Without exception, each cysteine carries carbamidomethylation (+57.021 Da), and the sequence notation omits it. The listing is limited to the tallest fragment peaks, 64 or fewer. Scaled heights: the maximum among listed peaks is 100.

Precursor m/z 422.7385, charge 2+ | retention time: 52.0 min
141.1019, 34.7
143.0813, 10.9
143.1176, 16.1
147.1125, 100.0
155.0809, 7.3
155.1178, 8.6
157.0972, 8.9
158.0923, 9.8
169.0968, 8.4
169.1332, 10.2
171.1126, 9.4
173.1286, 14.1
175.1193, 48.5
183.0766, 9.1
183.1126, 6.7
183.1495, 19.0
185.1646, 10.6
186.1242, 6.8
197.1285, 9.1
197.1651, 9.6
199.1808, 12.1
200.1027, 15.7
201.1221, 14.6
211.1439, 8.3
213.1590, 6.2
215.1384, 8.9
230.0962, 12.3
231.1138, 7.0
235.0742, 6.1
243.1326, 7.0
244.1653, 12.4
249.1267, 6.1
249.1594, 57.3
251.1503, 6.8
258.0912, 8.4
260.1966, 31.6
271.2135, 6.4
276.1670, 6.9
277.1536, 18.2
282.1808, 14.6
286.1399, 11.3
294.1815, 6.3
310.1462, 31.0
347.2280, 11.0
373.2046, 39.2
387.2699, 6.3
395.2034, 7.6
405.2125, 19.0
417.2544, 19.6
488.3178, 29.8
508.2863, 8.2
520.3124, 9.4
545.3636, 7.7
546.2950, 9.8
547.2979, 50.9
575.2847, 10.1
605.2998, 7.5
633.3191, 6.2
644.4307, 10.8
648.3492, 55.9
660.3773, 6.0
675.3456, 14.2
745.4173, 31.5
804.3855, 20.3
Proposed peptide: VPCTVLR
Certainty: very high, 98%
Next best: none
Molecular formula: C36H65N11O10S; Error: -1.4 ppm; Matched intensity: 20%; Backbone bonds with an ion: 5 of 6; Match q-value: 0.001; From protein: Serpin family A member 4 (Serpina4, A0ABK0LIE8); Residues: 288-294; Order taken from the database: V5-L6
Peak identities:
141.1019, 34.7 n/a
143.0813, 10.9 n/a
143.1176, 16.1 n/a
147.1125, 100.0 n/a
155.0809, 7.3 n/a
155.1178, 8.6 n/a
157.0972, 8.9 n/a
158.0923, 9.8 y1-NH3
169.0968, 8.4 n/a
169.1332, 10.2 a2
171.1126, 9.4 n/a
173.1286, 14.1 n/a
175.1193, 48.5 y1
183.0766, 9.1 n/a
183.1126, 6.7 n/a
183.1495, 19.0 n/a
185.1646, 10.6 n/a
186.1242, 6.8 n/a
197.1285, 9.1 b2
197.1651, 9.6 n/a
199.1808, 12.1 n/a
200.1027, 15.7 n/a
201.1221, 14.6 n/a
211.1439, 8.3 n/a
213.1590, 6.2 n/a
215.1384, 8.9 n/a
230.0962, 12.3 n/a
231.1138, 7.0 n/a
235.0742, 6.1 n/a
243.1326, 7.0 n/a
244.1653, 12.4 n/a
249.1267, 6.1 n/a
249.1594, 57.3 n/a
251.1503, 6.8 n/a
258.0912, 8.4 n/a
260.1966, 31.6 n/a
271.2135, 6.4 n/a
276.1670, 6.9 n/a
277.1536, 18.2 n/a
282.1808, 14.6 n/a
286.1399, 11.3 n/a
294.1815, 6.3 n/a
310.1462, 31.0 n/a
347.2280, 11.0 n/a
373.2046, 39.2 y6++
387.2699, 6.3 y3
395.2034, 7.6 n/a
405.2125, 19.0 n/a
417.2544, 19.6 n/a
488.3178, 29.8 y4
508.2863, 8.2 n/a
520.3124, 9.4 n/a
545.3636, 7.7 n/a
546.2950, 9.8 n/a
547.2979, 50.9 n/a
575.2847, 10.1 n/a
605.2998, 7.5 n/a
633.3191, 6.2 n/a
644.4307, 10.8 n/a
648.3492, 55.9 y5
660.3773, 6.0 n/a
675.3456, 14.2 n/a
745.4173, 31.5 n/a
804.3855, 20.3 n/a

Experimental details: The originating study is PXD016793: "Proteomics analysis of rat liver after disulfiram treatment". The sample is from Rattus norvegicus. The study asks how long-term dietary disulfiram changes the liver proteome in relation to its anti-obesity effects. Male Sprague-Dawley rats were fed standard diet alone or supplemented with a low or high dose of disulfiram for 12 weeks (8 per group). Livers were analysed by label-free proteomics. Recorded for this sample: strain: Sprague-Dawley; material: liver; treatment: none (standard diet alone); dose: 0 mg/kg body weight; medium: standard diet; time: 12 weeks. Digestion of the proteins employed trypsin. Spectra were recorded on Q Exactive using HCD fragmentation.